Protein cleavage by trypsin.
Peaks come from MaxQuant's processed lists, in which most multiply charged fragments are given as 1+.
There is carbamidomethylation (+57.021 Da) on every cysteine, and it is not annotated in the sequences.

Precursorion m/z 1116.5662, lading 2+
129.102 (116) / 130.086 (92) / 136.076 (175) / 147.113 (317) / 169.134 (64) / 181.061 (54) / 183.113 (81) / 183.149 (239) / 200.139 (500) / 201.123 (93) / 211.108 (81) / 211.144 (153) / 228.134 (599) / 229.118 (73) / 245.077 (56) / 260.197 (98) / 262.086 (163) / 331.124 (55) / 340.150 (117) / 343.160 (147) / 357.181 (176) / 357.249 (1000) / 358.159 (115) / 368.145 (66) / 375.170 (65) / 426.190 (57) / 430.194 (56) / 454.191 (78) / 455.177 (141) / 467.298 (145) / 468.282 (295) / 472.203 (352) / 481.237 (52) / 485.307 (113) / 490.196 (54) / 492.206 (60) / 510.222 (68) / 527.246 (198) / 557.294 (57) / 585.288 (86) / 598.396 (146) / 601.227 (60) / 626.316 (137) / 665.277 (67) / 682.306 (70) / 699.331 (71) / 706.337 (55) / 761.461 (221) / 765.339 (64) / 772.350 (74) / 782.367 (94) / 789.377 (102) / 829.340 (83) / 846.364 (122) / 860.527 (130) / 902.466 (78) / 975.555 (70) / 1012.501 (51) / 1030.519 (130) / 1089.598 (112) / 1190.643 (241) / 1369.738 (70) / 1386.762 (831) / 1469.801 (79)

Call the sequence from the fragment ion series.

The 2+ precursor ion, m/z 1116.5662, has neutral mass 2231.118 Da.

y ions: C-terminus first, starting mass water plus a proton (19.018):
y1 147.113: +128.095 = K
y2 260.197: +113.084 = L/I
y3 357.249: +97.052 = P
y4 485.307: +128.058 = Q
y5 598.396: +113.089 = L/I
y6 761.461: +163.065 = Y
y7 860.527: +99.066 = V
y8 975.555: +115.028 = D
y9 1089.598: +114.043 = N
y10 1190.643: +101.045 = T
y12 1386.762: +196.119 = a mass that would fit P + V
Delta (MH+ - last y): 845.36 = an unresolved gap

b series (read from the N-terminus; start 1.007, a proton):
b2 228.134: +227.127 = a mass that would fit A + R, or L/I + N, or Q + V
b3 357.181: +129.047 = E
b4 472.203: +115.022 = D
b5 585.288: +113.085 = L/I
b6 699.331: +114.043 = N
b7 846.364: +147.033 = M(+15.99)

What the steps support is [227.127 Da]EDLNM[+15.9949][196.119 Da]TNDVYLQPLK; they leave the rest open. Any L could be I.

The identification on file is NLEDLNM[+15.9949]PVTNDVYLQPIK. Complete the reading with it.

227.127: NL, 227.127 by calculation
196.119: PV, 196.121 by calculation
Total: 2231.114 Da calculated, 2231.118 Da from the precursor.

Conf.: near certain, 99%
Fragment ions: [(129.102, "y1-H2O"), (130.086, "y1-NH3"), (136.076, "Imm-Y"), (147.113, "y1"), (183.113, "int. VT-H2O"), (183.149, "int. PI-CO"), (200.139, "a2"), (201.123, "int. VT"), (211.108, "b2-NH3"), (211.144, "int. PI"), (228.134, "b2"), (229.118, "int. DL"), (245.077, "int. ED"), (260.197, "y2"), (262.086, "int. NM[+15.9949]"), (331.124, "int. TND"), (340.150, "b3-NH3"), (343.160, "int. DLN"), (357.181, "b3"), (357.249, "y3"), (358.159, "int. LED"), (375.170, "int. LNM[+15.9949]"), (430.194, "int. VTND"), (454.191, "b4-H2O"), (455.177, "b4-NH3"), (467.298, "y4-H2O"), (468.282, "y4-NH3"), (472.203, "b4"), (485.307, "y4"), (490.196, "int. DLNM[+15.9949]"), (492.206, "int. NDVY"), (527.246, "int. PVTND"), (557.294, "a5"), (585.288, "b5"), (598.396, "y5"), (626.316, "int. PVTNDV"), (682.306, "b6-NH3"), (699.331, "b6"), (761.461, "y6"), (782.367, "b7-CH4SO"), (829.340, "b7-NH3"), (846.364, "b7"), (860.527, "y7"), (975.555, "y8"), (1089.598, "y9"), (1190.643, "y10"), (1369.738, "y12-NH3"), (1386.762, "y12"), (1469.801, "y13-CH4SO")]